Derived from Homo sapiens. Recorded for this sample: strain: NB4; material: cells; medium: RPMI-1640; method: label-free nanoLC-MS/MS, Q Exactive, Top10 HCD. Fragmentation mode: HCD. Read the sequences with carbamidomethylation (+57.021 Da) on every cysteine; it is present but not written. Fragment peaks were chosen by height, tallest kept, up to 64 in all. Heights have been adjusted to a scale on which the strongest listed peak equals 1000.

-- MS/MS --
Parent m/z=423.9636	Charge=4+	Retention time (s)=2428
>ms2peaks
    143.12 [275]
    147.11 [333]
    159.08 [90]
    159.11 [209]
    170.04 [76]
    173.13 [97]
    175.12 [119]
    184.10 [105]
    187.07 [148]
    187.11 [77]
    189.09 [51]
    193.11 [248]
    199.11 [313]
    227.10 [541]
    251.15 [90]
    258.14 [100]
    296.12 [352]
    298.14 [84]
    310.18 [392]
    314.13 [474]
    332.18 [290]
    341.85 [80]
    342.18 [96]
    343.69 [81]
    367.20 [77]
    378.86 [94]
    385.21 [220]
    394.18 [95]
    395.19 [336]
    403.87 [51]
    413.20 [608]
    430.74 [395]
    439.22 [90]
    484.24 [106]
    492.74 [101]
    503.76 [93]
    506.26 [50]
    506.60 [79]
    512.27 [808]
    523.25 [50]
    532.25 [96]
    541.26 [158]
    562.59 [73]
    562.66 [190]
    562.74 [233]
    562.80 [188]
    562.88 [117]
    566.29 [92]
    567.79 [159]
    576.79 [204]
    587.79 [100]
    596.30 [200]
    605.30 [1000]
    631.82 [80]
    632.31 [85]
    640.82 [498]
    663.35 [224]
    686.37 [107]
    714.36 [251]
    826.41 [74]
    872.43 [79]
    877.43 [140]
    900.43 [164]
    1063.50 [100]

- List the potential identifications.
    PESVAGEYGRHSLYK (prob. 99%)

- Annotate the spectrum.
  {"y1": 147.11, "internal GE-CO": 159.08, "internal SV-CO": 159.11, "internal GE": 187.07, "internal SV": 187.11, "a2": 199.11, "b2": 227.10, "internal SVA": 258.14, "b3-H2O": 296.12, "y2": 310.18, "b3": 314.13, "y8³⁺": 341.85, "y8³⁺ 13C": 342.18, "a4": 385.21, "y10³⁺": 403.87, "b4": 413.20, "y7²⁺": 430.74, "b5": 484.24, "y8-NH3²⁺": 503.76, "y8²⁺": 512.27, "b6-H2O": 523.25, "b6": 541.26, "y9-H2O²⁺": 567.79, "y9²⁺": 576.79, "y10-H2O²⁺": 596.30, "y10²⁺": 605.30, "y11-H2O²⁺": 631.82, "y11-NH3²⁺": 632.31, "y11²⁺": 640.82}

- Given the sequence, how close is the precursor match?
  The mass error is -0.8 ppm, as the calculated m/z is 423.9640.

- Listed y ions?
  y1, y2, y7, y8, y9, y10 and y11.

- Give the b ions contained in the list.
  b2, b3, b4, b5 and b6.